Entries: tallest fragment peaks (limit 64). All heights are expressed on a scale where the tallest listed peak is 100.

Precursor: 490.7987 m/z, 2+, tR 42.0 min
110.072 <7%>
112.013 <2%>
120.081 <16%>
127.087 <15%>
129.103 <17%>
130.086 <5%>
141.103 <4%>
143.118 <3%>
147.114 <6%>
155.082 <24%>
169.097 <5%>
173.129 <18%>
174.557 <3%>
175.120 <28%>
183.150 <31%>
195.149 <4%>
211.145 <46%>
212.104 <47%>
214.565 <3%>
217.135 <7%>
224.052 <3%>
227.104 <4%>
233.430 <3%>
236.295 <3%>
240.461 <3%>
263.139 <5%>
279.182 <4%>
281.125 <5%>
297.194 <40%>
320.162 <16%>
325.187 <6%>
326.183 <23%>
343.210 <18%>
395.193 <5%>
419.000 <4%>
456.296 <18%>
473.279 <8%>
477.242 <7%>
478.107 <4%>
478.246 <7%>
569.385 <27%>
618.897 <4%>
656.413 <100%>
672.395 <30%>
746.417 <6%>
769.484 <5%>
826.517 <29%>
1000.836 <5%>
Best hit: GPGLSILPAR
Estimated probability: 0.99
Other contenders: nothing close
Modified residues: none
Mass error: +1.4 ppm
Intensity explained: 68%
Backbone bonds with an ion: 7 of 9
Precursor neutral mass: 979.583 Da
Residues the ladder does not order: G1-P2, P8-A9
Peak labels:
y1: 175.120
y3: 343.210
y4: 456.296
y5: 569.385
y6: 656.413
y8: 826.517
b2: 155.082
b3: 212.104
b4: 325.187
y3-NH3: 326.183
a2: 127.087
a4: 297.194
internal PA-CO: 141.103
internal PA: 169.097
internal LP-CO: 183.150
internal LP: 211.145

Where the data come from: This one is from Homo sapiens. Fragmentation was carried out by HCD.